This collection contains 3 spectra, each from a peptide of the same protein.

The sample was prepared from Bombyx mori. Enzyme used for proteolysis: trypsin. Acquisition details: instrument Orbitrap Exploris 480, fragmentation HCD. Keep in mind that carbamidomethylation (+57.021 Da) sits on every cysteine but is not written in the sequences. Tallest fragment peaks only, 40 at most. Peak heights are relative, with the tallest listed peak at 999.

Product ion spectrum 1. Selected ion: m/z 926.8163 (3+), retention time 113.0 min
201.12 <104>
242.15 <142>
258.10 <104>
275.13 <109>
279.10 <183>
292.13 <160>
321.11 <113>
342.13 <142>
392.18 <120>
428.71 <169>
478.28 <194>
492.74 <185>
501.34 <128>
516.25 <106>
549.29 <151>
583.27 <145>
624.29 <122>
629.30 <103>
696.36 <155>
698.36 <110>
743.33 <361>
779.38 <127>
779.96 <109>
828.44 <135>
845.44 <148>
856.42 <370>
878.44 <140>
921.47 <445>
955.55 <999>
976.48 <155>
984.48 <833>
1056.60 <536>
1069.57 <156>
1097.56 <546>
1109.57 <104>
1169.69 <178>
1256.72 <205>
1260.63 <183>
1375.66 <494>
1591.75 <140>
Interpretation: DRVEENIQIYDFSLTPDEIQLLK
Confidence: very high, 99%
Runners-up: none
Ion assignments: 201.12 is int SL, 242.15 is int IQ, 279.10 is int YD, 342.13 is int PDE, 392.18 is int IYD, 428.71 is b7^2+, 478.28 is y8^2+, 492.74 is b8^2+, 501.34 is y4, 549.29 is b9^2+, 583.27 is int PDEIQ, 696.36 is int PDEIQL, 743.33 is b6, 856.42 is b7, 955.55 is y8, 984.48 is b8, 1056.60 is y9, 1069.57 is a9, 1097.56 is b9, 1169.69 is y10, 1256.72 is y11, 1260.63 is b10, 1375.66 is b11, 1591.75 is b13-H2O

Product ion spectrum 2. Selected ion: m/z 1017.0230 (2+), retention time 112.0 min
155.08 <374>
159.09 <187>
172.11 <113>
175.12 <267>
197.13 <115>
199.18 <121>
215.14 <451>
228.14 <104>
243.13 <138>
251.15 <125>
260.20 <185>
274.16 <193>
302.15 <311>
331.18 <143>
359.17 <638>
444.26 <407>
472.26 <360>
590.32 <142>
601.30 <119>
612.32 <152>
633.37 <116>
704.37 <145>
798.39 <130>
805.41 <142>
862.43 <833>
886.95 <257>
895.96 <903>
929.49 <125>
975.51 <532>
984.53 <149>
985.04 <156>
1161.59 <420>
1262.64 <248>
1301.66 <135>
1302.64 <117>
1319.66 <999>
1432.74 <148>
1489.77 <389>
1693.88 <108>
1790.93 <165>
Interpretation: EIPGFGIGTWLGTNSNELK
Confidence: very high, 99%
Runners-up: none
Ion assignments: 155.08 is int PG, 159.09 is imm. W, 215.14 is a2, 228.14 is int GIG, 243.13 is b2, 260.20 is y2, 302.15 is int PGF, 359.17 is int PGFG, 472.26 is int PGFGI, 590.32 is y5, 601.30 is b6, 704.37 is y6, 805.41 is y7, 862.43 is y8, 886.95 is y17-H2O^2+, 895.96 is y17^2+, 975.51 is y9, 1161.59 is y10, 1262.64 is y11, 1301.66 is y12-H2O, 1302.64 is y12-NH3, 1319.66 is y12, 1432.74 is y13, 1489.77 is y14, 1790.93 is y17

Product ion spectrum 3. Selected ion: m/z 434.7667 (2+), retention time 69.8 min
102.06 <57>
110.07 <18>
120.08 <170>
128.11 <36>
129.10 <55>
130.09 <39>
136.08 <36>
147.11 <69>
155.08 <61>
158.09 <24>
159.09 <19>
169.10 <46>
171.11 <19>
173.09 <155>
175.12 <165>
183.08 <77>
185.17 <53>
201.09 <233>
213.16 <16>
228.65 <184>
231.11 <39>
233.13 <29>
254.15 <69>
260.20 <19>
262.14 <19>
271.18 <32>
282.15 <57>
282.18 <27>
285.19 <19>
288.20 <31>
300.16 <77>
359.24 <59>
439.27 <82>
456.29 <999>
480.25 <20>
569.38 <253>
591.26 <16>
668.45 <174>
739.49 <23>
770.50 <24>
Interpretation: EAVLPALR
Confidence: very high, 99%
Runners-up: none
Ion assignments: 102.06 is a1, 158.09 is y1-NH3, 169.10 is int PA, 171.11 is int AV, 173.09 is a2, 175.12 is y1, 183.08 is b2-H2O, 185.17 is int VL-CO, 201.09 is b2, 213.16 is int VL, 228.65 is y4^2+, 271.18 is y2-NH3, 282.15 is b3-H2O, 282.18 is int LPA, 285.19 is y5^2+, 288.20 is y2, 300.16 is b3, 359.24 is y3, 439.27 is y4-NH3, 456.29 is y4, 569.38 is y5, 668.45 is y6, 739.49 is y7

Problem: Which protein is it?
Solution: Aldo-keto reductase (101746802, H9IVT6).

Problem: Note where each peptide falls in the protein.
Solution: EIPGFGIGTWLGTNSNELK (35-53), EAVLPALR (116-123), DRVEENIQIYDFSLTPDEIQLLK (283-305).

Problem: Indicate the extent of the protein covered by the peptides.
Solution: 50/331 residues (15%).